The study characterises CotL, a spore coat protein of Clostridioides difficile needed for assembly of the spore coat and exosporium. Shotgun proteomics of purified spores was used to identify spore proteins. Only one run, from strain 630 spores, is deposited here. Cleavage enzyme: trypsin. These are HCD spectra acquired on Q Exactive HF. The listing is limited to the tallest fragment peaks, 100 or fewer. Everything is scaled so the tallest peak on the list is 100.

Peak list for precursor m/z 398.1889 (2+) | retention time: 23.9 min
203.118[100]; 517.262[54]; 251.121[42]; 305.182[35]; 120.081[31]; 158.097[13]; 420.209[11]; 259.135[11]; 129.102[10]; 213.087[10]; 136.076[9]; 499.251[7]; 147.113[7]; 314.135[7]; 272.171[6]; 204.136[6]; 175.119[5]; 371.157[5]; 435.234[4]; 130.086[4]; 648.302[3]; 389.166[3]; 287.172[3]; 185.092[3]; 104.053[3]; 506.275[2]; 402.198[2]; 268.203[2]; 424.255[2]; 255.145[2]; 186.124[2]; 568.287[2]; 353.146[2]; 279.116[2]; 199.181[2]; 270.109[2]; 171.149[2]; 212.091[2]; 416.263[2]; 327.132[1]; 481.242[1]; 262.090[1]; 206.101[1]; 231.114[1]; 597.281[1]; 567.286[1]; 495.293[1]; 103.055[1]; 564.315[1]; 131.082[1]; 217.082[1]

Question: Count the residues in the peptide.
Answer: Its length is 7 residues.

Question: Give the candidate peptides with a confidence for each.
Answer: FMPDTGK (confident, 99%)

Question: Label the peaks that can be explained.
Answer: immonium M at 104.05, immonium F at 120.08, y1-H2O+ at 129.10, y1-NH3+ at 130.09, y1+ at 147.11, int(PD-CO) at 185.09, y2-H2O+ at 186.12, y2+ at 204.14, int(PD) at 213.09, int(DT) at 217.08, a2+ at 251.12, y5++ at 259.14, b2+ at 279.12, y3-H2O+ at 287.17, y3+ at 305.18, int(PDT) at 314.14, int(PDTG) at 371.16, y4-H2O+ at 402.20, y4+ at 420.21, y5-H2O+ at 499.25, y5+ at 517.26, y6+ at 648.30

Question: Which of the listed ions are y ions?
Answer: y1, y2, y3, y4, y5 and y6.

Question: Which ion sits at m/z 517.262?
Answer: m/z 517.262, ion y5+, the last 5 residues (PDTGK), charge 1+.

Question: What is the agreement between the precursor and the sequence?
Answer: The expected m/z is 398.1889, making the error 0.0 ppm.

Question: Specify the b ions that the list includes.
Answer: b2.